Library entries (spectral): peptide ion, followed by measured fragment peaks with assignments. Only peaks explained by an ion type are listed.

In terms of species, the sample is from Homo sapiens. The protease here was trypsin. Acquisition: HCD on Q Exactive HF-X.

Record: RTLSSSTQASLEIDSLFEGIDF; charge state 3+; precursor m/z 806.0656
166.087 (663) y1
171.113 (192) int. GI
173.128 (292) int. LS-CO
183.112 (134) int. LS-H2O
186.123 (153) b3^2+
187.144 (254) int. TL-CO
201.123 (361) int. LS
215.139 (178) int. TL
229.118 (218) int. ID
243.134 (254) int. LE
263.101 (209) y2-H2O
277.117 (237) int. FE
281.113 (999) y2
286.140 (139) int. GID
330.164 (142) int. SLE
334.139 (239) int. FEG
501.251 (316) b10-H2O^2+
510.262 (138) b10^2+
557.792 (171) b11-H2O^2+
558.286 (182) b11-NH3^2+
622.316 (188) b12-H2O^2+
631.314 (297) b12^2+
632.334 (126) b6
733.373 (121) b7
745.385 (136) b14^2+
779.868 (117) b15-H2O^2+
780.381 (189) b15-NH3^2+
788.883 (116) b15^2+
789.384 (148) b15^2+ iso1
861.435 (457) b8
932.472 (353) b9
1001.497 (306) b10-H2O
1019.505 (307) b10
1132.582 (293) b11
1261.625 (253) b12
How sure: confident